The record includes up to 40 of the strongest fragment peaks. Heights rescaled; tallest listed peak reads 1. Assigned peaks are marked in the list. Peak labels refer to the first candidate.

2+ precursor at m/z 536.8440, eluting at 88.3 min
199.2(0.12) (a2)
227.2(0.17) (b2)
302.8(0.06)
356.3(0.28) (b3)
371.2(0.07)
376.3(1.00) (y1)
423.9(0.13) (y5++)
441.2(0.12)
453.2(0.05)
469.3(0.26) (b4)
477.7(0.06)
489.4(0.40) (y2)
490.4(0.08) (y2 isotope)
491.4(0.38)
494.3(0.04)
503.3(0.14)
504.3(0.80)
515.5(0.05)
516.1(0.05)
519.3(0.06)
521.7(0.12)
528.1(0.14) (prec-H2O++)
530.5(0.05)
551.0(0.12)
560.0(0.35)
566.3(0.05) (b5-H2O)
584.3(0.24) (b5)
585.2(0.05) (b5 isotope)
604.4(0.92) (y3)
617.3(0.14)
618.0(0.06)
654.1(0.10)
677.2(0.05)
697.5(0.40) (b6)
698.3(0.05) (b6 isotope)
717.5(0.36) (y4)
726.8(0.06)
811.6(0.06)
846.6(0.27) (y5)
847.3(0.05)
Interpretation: LLEIDLK(tmt)
Est. probability: 99%
Molecular formula: C47[13C]4H90N9[15N]O14
Calculated mass: 1071.6743 Da
Error: -0.7 ppm
Share of listed intensity explained: 62%
Bonds covered: 5 of 6
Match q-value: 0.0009
From protein: Serine/arginine-rich splicing factor 6 (Srsf6, Q3TWW8)
Location: 28-34
Neutral mass: 1071.673 Da
Residues whose order the peaks leave open: none

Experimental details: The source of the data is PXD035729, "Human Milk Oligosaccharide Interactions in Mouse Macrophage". The sample was prepared from Mus musculus. Sample details: strain: RAW 264.7; material: macrophage cells; extract: streptavidin enrichment of probe-crosslinked proteins. Digestion protease: trypsin. For these spectra the fragmentation method was CID. The fragment scans are low resolution (about ±0.5 m/z).